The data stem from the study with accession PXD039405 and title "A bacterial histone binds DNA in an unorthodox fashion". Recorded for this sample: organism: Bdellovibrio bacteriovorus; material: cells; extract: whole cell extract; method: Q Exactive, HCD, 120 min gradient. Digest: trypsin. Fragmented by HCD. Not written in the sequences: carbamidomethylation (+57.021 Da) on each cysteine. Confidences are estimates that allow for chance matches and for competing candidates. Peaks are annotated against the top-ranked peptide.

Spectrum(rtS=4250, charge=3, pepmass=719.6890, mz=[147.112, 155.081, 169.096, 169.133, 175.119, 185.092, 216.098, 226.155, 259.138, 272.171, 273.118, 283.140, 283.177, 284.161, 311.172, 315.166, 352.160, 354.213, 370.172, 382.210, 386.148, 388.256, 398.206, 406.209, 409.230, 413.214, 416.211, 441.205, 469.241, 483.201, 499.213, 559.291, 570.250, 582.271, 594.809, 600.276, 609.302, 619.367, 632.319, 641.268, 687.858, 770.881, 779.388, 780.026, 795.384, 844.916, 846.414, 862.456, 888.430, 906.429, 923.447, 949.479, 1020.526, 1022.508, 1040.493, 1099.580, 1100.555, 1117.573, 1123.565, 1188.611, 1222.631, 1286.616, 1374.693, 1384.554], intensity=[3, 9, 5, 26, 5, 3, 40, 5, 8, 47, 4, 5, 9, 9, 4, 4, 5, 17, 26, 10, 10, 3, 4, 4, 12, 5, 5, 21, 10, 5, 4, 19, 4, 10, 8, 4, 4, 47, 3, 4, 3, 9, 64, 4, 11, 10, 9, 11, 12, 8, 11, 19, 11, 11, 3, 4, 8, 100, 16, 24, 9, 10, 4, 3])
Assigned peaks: 1117.573: y_10, 779.388: y_15++, 272.171: y_2, 619.367: y_5, 370.172: internal PSGQ, 1188.611: y_11, 559.291: y_10++, 949.479: y_8, 354.213: a_5, 888.430: y_17++, 409.230: y_3, 1020.526: y_9, 862.456: y_7, 469.241: b_6, 582.271: b_7-H2O, 844.916: y_16++, 382.210: b_5, 770.881: y_15-NH3++, 284.161: internal PVS, 155.081: internal GP, 1100.555: y_10-NH3, 594.809: y_11++, 283.140: b_4, 175.119: y_1, 169.096: internal AP, 600.276: b_7, 311.172: internal GGPV, 273.118: internal SGQ, 1099.580: y_10-H2O, 499.213: internal PASNE, 185.092: internal PS, 1040.493: b_12
Best hit: AGGPVSMPSGQAPASNEPLHPR
Certainty: secure
Not ruled out: none found
PTMs: none
Bond coverage: 13 of 21
From protein: Lipoprotein (Bd1804, Q6MM41)
Protein positions: 277-298
Observed mass: 2156.045 Da
Residues whose order the peaks leave open: A1-P4, P8-Q11, N16-E17, P18-L19